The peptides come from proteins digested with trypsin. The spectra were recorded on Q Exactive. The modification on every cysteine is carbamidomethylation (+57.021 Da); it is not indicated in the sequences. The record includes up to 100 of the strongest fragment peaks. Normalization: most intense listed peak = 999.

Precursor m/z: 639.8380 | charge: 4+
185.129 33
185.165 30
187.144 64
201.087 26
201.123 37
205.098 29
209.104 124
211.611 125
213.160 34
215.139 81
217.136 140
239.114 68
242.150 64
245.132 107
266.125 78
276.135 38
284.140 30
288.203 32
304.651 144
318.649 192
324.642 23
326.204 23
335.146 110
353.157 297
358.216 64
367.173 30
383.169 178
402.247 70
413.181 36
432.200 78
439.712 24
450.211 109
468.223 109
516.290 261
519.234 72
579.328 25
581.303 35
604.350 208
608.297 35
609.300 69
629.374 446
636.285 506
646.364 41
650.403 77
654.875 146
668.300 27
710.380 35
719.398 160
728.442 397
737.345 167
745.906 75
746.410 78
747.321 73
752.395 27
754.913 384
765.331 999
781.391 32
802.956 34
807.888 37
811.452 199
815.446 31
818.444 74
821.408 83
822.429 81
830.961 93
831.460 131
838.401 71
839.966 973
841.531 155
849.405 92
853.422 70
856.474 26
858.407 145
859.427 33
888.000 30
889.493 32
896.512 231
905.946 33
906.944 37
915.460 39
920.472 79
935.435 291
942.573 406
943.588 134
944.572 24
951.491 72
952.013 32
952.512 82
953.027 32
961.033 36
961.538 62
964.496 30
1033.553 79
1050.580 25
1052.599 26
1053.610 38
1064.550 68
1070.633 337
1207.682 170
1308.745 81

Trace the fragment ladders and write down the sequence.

For the precursor at m/z 639.8380 in charge state 4+, the neutral mass is 2555.323 Da.

y fragments, read from the C-terminus, starting with one water and one proton (19.018):
y2 288.203: +269.185 = a mass that would fit L/I + R
y3 402.247: +114.044 = N
y4 516.290: +114.043 = N
y5 629.374: +113.084 = L/I
y6 728.442: +99.068 = V
y7 841.531: +113.089 = L/I
y8 942.573: +101.042 = T
y9 1070.633: +128.060 = Q
y10 1207.682: +137.049 = H
y11 1308.745: +101.063 = T
Difference between MH+ and the last y ion: 1247.59 = residues not identified by this step

b series, reading in from the N-terminus, initial value a proton (1.007):
b2 209.104: +208.097 = a mass that would fit A + H
b3 266.125: +57.021 = G
b4 353.157: +87.032 = S
b5 450.211: +97.054 = P
b6 636.285: +186.074 = W
b7 765.331: +129.046 = E
b9 935.435: +170.104 = a mass that would fit A + V, or G + L/I

Joining the ladders at b 935.435 and y 1308.745: 313.16 = residues not identified by this step

That gives [gap 208.097]GSPWE[gap 170.104][gap 313.16]THQTLVLNN[gap 269.185]; these steps do not settle the rest. L = Leu or Ile.

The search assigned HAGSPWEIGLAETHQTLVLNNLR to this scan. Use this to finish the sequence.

208.097: HA, 208.096 by calculation
170.104: IG, 170.106 by calculation
313.16: LAE, 313.164 by calculation
269.185: LR, 269.185 by calculation
Calculated mass 2555.324 Da; observed 2555.323 Da.

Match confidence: near certain, 99%
Peak annotations:
288.203,y2
402.247,y3
516.290,y4
629.374,y5
728.442,y6
841.531,y7
942.573,y8
1070.633,y9
1207.682,y10
604.350,y10^2
1308.745,y11
654.875,y11^2
719.398,y12^2
754.913,y13^2
811.452,y14^2
839.966,y15^2
896.512,y16^2
961.033,y17^2
209.104,b2
266.125,b3
353.157,b4
450.211,b5
636.285,b6
318.649,b6^2
765.331,b7
383.169,b7^2
439.712,b8^2
935.435,b9
468.223,b9^2
807.888,b15^2
858.407,b16^2
964.496,b18^2
1053.610,y9-17
646.364,y11-17^2
745.906,y13-18^2
830.961,y15-18^2
831.460,y15-17^2
888.000,y16-17^2
952.512,y17-17^2
335.146,b4-18
432.200,b5-18
747.321,b7-18
849.405,b16-18^2
905.946,b17-18^2
608.297,a6
185.129,int LA
185.165,int LV-28
187.144,int TL-28
201.087,int AE
213.160,int LV
215.139,int TL
239.114,int TH
242.150,int GLA
284.140,int PW
367.173,int THQ
413.181,int PWE
746.410,y13-18^2 iso1
961.538,y17^2 iso1